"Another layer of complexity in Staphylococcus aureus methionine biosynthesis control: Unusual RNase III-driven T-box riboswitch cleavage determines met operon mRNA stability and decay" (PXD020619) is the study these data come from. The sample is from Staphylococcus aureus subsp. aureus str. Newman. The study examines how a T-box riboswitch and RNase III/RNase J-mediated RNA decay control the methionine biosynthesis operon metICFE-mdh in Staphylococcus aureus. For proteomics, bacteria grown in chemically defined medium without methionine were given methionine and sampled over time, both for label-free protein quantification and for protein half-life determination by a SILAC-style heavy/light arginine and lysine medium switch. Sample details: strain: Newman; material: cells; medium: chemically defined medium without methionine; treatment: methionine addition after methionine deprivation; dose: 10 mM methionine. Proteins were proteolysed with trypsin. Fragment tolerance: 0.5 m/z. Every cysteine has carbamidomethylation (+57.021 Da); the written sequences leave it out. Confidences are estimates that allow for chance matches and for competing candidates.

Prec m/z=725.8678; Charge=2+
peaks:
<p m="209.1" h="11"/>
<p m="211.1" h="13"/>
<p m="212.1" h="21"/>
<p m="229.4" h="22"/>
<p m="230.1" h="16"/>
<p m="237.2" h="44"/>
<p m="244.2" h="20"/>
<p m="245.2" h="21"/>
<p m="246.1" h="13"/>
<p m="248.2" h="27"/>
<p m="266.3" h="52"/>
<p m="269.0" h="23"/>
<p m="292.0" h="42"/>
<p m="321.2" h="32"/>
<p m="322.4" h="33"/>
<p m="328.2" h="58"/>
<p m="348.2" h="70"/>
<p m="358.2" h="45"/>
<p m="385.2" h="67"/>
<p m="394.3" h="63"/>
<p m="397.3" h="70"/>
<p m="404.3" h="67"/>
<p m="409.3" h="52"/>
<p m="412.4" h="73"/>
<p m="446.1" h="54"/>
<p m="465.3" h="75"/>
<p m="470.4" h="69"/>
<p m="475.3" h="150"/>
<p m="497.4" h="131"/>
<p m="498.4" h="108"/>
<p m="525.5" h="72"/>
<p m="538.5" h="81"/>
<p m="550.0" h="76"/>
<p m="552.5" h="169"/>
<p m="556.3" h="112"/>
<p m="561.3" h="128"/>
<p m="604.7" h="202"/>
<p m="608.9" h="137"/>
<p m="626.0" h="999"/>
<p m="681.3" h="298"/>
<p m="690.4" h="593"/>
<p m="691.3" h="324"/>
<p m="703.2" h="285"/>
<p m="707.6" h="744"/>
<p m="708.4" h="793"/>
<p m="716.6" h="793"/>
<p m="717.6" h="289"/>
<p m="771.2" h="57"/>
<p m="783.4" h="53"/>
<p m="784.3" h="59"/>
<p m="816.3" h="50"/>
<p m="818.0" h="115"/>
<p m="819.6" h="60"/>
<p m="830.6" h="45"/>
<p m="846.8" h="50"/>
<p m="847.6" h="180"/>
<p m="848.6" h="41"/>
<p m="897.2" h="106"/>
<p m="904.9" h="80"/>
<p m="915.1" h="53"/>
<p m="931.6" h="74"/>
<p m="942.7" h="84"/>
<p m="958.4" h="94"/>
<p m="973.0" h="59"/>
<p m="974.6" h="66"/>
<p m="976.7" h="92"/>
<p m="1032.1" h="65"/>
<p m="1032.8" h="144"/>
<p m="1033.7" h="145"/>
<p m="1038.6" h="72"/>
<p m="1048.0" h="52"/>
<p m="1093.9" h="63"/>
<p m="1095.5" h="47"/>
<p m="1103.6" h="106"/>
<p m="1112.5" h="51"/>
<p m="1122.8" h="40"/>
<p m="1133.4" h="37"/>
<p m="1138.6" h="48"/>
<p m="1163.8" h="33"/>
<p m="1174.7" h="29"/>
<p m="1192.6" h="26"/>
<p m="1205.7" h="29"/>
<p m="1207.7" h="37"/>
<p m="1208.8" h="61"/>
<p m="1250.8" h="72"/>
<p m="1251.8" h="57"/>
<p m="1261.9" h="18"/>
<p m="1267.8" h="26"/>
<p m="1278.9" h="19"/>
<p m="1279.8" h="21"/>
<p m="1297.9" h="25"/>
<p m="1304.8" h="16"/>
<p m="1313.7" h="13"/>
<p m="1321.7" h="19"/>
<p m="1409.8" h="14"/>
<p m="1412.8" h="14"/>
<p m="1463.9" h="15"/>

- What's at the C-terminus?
  R (arginine).

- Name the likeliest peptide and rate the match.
  TVFAGQDKEATQR
Posterior probability: 98%
Not ruled out: none

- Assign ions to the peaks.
  404.3 = y3 | 475.3 = y4 | 552.5 = y10^2+ | 604.7 = y5 or b6 | 626.0 = y11^2+ | 716.6 = p-H2O^2+ | 819.6 = a8 | 847.6 = y7 or b8 | 976.7 = b9 | 1032.8 = y9 | 1103.6 = y10 | 1250.8 = y11 | 1251.8 = y11 iso1

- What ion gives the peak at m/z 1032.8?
  m/z 1032.8 is due to y9, that is, the last 9 residues (GQDKEATQR), charge 1+.

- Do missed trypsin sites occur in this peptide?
  The chain stayed uncut after K8, which makes 1.

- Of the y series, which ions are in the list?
  y3, y4, y9, y10 and y11.

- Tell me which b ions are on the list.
  b9.